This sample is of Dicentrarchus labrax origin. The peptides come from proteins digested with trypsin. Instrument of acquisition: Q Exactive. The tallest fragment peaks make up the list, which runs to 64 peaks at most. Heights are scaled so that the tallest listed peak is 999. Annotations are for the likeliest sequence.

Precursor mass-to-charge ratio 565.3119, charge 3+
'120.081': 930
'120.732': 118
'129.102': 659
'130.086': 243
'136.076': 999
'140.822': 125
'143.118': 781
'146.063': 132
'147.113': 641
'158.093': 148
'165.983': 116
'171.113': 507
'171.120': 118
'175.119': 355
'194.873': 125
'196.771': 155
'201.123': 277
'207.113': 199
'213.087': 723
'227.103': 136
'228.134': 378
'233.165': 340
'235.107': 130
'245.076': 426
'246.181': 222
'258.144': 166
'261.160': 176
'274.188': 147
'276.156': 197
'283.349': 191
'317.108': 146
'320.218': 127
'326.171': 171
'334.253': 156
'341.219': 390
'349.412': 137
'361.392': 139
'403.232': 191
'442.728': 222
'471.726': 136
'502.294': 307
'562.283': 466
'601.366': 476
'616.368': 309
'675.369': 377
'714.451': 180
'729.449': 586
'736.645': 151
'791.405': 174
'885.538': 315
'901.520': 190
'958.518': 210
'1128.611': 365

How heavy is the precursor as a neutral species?
Subtract 1.00728 from the m/z and multiply the result by 3: 1692.914 Da.

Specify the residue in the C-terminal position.
Residue: lysine (K).

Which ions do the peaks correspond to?
136.076 is Imm-Y | 120.081 is Imm-F | 129.102 is y1-H2O | 147.113 is y1 | 729.449 is y6 | 341.219 is INL internal | 233.165 is a2 | 885.538 is y8 | 616.368 is y5 | 130.086 is y1-NH3 | 276.156 is y2 | 403.232 is b4 | 261.160 is b2 | 258.144 is y2-H2O

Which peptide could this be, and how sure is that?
{"LFAAYNEGVINLLEK": "very high"}

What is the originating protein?
Phosphatidylinositol-binding clathrin assembly protein (si:ch211-200p22.4, A0A8C4GE33), residues 207 to 221.